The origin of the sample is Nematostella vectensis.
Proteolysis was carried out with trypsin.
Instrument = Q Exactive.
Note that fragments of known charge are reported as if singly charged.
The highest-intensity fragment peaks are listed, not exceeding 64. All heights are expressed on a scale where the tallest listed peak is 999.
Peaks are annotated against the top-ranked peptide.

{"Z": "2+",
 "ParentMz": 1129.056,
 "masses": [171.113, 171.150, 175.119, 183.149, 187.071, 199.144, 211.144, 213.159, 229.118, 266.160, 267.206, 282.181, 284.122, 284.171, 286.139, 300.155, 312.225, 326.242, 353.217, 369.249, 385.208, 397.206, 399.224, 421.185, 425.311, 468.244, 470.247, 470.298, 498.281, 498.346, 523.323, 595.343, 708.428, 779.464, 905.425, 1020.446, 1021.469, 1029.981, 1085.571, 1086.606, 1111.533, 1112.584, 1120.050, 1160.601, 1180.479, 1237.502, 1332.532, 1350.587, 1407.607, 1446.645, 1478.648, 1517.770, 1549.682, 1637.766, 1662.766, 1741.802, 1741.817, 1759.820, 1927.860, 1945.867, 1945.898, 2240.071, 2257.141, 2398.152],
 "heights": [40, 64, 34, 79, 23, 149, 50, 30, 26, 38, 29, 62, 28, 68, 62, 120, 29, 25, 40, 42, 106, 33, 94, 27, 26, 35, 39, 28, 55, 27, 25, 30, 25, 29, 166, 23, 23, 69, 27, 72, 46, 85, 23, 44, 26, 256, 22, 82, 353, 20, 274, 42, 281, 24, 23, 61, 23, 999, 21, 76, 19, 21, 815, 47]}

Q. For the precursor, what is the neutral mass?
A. It is 2256.097 Da, since (m/z − 1.00728) × 2 gives that value.

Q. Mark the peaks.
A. int(IG) (171.11), a2 (171.15), int(PI-CO) (183.15), int(GE) (187.07), b2 (199.14), int(PI) (211.14), int(VI) (213.16), y2-H2O (266.16), int(PIA) (282.18), int(GEP) (284.12), y2 (284.17), int(IGE) (300.16), b3 (312.23), int(PIAA) (353.22), b4 (369.25), int(IGEP) (397.21), int(VIGE) (399.22), y3 (470.25), int(PIAAGL) (523.32), b6 (595.34), b7 (708.43), b8 (779.46), y7 (905.43), y8 (1020.45), y19-NH3^2 (1021.47), y19^2 (1029.98), p-H2O^2 (1120.05), y9 (1180.48), y10 (1237.50), y11 (1350.59), y12 (1407.61), y13 (1478.65), y14 (1549.68), y15 (1662.77), y16-H2O (1741.82), y16 (1759.82), y18-H2O (1927.86), y18 (1945.90)

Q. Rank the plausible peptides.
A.
1. VVIGEPIAAGLGC[Carbamidomethyl]DGTNYWHK [very high]

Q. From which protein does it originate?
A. dihydropyrimidinase (NEMVEDRAFT_v1g161336, A7RPQ7), residues 267 to 287.

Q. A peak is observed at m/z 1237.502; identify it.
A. The m/z 1237.502 peak is y10, meaning the last 10 residues (GCDGTNYWHK), charge 1+.